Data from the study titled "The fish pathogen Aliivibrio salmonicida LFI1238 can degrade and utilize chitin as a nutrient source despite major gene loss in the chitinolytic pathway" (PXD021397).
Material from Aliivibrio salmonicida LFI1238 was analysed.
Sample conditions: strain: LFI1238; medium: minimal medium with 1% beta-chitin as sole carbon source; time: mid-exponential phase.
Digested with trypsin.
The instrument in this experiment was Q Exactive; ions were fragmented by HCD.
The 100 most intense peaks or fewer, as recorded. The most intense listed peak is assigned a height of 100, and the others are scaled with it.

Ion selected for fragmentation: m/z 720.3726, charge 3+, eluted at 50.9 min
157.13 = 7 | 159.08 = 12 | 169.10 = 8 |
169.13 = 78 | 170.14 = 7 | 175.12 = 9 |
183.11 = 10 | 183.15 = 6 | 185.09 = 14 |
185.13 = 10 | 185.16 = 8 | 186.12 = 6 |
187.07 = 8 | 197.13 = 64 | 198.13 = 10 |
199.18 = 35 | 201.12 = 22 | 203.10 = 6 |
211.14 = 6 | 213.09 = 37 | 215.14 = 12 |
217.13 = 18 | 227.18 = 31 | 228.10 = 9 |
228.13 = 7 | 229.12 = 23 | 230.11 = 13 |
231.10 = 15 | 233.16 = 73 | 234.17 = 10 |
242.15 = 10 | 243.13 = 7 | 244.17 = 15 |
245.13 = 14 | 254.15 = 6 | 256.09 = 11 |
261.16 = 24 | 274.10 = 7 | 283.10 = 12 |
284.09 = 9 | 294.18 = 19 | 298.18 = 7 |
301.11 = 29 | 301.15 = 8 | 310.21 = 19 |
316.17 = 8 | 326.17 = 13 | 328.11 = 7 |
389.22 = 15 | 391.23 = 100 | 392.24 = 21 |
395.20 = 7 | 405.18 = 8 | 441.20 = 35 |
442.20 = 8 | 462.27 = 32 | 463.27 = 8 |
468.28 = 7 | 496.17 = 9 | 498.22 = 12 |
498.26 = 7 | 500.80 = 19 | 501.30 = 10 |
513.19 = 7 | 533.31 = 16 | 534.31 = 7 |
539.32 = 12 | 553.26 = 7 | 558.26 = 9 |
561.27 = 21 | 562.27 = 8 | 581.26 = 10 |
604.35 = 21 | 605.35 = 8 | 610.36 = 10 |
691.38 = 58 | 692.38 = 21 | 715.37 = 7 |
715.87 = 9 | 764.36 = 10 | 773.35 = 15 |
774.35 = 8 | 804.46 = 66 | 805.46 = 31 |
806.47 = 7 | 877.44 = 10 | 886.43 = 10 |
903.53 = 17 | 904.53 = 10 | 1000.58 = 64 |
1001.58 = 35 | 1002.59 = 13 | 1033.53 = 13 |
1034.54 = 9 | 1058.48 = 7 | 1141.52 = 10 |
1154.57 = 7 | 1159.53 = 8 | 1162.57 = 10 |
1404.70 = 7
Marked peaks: y2 = 294.18, y3 = 391.23, y4 = 462.27, y5 = 533.31, y6 = 604.35, y7 = 691.38, y8 = 804.46, y9 = 903.53, y10 = 1000.58, y10++ = 500.80, b2 = 261.16, b3 = 389.22, b5 = 561.27, b7 = 773.35, b8 = 886.43, b10 = 1058.48, b11 = 1159.53, y18-NH3++ = 877.44, b11-H2O = 1141.52, a2 = 233.16, int. SAA = 230.11, int. DGT-H2O = 256.09, int. DGT = 274.10, int. TPV = 298.18, int. QGD = 301.11, int. SAAA = 301.15, int. PVL = 310.21, int. APF = 316.17, int. PDL = 326.17, int. DPD = 328.11, int. DPDL = 441.20, int. PVLSA = 468.28, int. PDLDG = 498.22, int. PVLSAA = 539.32, a2 M+1 = 234.17, y3 M+1 = 392.24, int. DPDL M+1 = 442.20, y4 M+1 = 463.27, y10++ M+1 = 501.30, y5 M+1 = 534.31, b5 M+1 = 562.27, y6 M+1 = 605.35, y7 M+1 = 692.38, b7 M+1 = 774.35, y8 M+1 = 805.46, y8 M+2 = 806.47, y9 M+1 = 904.53, y10 M+1 = 1001.58, y10 M+2 = 1002.59
Sequences that fit:
1. FIQGDPDLDGTPVLSAAAPFK 99%
Modified residues: none | Elemental formula: C99H151N23O31 | Theoretical neutral mass: 2158.0946 Da | From protein: 2',3'-cyclic-nucleotide 2'-phosphodiesterase/3'-nucleotidase (cpdB, B6ELP1) | Location: 403-423 | Precursor neutral mass: 2158.096 Da